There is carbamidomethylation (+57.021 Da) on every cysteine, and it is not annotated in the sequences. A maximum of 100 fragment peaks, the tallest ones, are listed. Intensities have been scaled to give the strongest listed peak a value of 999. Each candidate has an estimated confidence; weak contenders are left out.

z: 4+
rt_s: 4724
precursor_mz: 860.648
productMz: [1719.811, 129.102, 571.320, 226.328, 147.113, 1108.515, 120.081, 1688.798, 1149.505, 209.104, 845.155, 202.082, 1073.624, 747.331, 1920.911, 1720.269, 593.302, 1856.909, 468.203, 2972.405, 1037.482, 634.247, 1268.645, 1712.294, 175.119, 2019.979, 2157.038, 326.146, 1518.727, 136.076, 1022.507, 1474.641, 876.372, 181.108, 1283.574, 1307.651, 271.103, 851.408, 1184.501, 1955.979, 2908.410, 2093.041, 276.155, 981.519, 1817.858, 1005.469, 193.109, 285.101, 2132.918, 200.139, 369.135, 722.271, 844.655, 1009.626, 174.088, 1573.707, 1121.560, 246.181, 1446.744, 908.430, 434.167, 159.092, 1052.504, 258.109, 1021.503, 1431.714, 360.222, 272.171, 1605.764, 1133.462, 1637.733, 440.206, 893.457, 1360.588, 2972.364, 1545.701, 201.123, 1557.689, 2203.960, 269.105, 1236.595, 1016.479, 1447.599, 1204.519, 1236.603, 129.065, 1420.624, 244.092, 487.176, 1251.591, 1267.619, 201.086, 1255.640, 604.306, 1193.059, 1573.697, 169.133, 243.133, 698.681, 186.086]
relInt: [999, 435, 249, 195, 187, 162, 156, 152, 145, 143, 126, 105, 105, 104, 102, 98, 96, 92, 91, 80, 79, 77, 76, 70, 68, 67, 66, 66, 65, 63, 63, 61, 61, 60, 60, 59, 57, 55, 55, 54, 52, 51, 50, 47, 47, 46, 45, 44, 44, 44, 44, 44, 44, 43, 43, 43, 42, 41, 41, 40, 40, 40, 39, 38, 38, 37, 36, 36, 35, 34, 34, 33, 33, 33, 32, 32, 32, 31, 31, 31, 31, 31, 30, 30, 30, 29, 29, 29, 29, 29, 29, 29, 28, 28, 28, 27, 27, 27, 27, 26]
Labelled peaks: 147.11 -> y1 +K; 276.16 -> y2 +E; 908.43 -> y7; 1037.48 -> y8 +E; 1108.52 -> y9 +A; 1236.60 -> y10 +K; 1307.65 -> y11 +A; 1052.50 -> y27^3+; 285.10 -> b2 +HM(+15.99); 487.18 -> b4 +MA; 244.09 -> b4^2+; 634.25 -> b5 +F; 747.33 -> b6 +I; 876.37 -> b7 +E; 1133.46 -> b9 +QE; 1204.52 -> b10 +A; 1447.60 -> b12 +NE; 2132.92 -> b18; 2203.96 -> b19 +A; 129.10 -> y1-H2O; 1518.73 -> y13-NH3; 1557.69 -> b13-H2O; 1193.06 -> b21-H2O^2+; 1573.71 -> b27-H2O^2+; 120.08 -> immonium F
Candidates, best first:
  HM(+15.99)MAFIEQEANEKAEEIDAKAEEEFNIEK | 70%
  HMM(+15.99)AFIEQEANEKAEEIDAKAEEEFNIEK | 25%

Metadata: Sample species: Rattus norvegicus. Recorded for this sample: strain: Brown Norway; material: visual cortex; treatment: orchiectomy. enzyme=trypsin. MS used: Orbitrap Exploris 480.